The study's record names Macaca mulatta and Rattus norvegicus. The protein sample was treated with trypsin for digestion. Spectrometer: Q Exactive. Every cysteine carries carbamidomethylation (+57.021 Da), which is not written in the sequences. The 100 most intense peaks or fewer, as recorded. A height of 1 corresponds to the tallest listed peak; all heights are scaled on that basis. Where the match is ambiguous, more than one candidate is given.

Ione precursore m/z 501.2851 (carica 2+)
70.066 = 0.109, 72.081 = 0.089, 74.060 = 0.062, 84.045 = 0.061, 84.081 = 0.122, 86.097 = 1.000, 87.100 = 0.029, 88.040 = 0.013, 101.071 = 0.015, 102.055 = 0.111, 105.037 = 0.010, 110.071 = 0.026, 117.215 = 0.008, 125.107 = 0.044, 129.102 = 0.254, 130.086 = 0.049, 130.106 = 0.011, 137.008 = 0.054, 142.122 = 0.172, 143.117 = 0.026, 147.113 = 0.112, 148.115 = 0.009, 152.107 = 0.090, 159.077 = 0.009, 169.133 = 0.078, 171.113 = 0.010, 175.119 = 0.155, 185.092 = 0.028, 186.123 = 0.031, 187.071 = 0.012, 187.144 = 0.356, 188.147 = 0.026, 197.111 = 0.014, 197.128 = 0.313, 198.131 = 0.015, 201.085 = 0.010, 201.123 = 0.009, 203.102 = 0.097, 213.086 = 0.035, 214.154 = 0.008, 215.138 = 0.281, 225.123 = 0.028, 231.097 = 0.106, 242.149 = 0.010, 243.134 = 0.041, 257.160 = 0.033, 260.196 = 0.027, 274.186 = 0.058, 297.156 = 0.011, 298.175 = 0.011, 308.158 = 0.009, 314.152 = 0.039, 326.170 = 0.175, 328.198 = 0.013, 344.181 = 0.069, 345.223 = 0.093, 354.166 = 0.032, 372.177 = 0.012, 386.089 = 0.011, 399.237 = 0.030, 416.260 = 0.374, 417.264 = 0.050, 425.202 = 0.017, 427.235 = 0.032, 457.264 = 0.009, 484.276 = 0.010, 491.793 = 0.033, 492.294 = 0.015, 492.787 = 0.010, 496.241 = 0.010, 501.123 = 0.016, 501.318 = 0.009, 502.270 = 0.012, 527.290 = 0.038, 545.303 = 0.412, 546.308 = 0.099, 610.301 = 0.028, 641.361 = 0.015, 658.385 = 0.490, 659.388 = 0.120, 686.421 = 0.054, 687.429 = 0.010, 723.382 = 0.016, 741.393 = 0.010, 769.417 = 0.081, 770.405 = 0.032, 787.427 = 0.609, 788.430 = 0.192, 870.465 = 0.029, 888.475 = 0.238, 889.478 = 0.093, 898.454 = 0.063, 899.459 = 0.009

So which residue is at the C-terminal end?
Arginine (R).

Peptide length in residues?
Peptide length = 9 residues.

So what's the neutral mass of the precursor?
1000.556 Da; that is (m/z − 1.00728) times 2.

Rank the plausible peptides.
LTELEAAVR - confident, 99%

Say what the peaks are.
y1 (175.119); y2 (274.186); y3 (345.223); y4 (416.260); y5 (545.303); y6 (658.385); y7 (787.427); y8 (888.475); b2 (215.138); b3 (344.181); b4 (457.264); y2-NH3 (257.160); y3-NH3 (328.198); y4-NH3 (399.237); y5-H2O (527.290); y6-NH3 (641.361); y7-H2O (769.417); y7-NH3 (770.405); y8-H2O (870.465); b2-H2O (197.128); b3-H2O (326.170); a2 (187.144); AV-CO internal (143.117); AV internal (171.113); EA internal (201.085); TE-CO internal (203.102); TE-H2O internal (213.086); EL-H2O internal (225.123); TE internal (231.097); AAV internal (242.149); EL internal (243.134); ELE-H2O internal (354.166); ELE internal (372.177); Imm-V (72.081); Imm-T (74.060); Imm-E-H2O (84.045); Imm-L/I (86.097); Imm-E (102.055); Imm-L/I M+1 (87.100); a2 M+1 (188.147); b2-H2O M+1 (198.131); y4 M+1 (417.264); y5 M+1 (546.308); y6 M+1 (659.388); y7 M+1 (788.430); y8 M+1 (889.478)

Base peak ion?
m/z 86.097 is labelled Imm-L/I, which refers to the immonium ion of leucine or isoleucine.

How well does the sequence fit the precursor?
We calculate m/z 501.2849, so the error is +0.3 ppm.

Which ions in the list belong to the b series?
b2, b3 and b4.

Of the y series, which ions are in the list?
y1, y2, y3, y4, y5, y6, y7 and y8.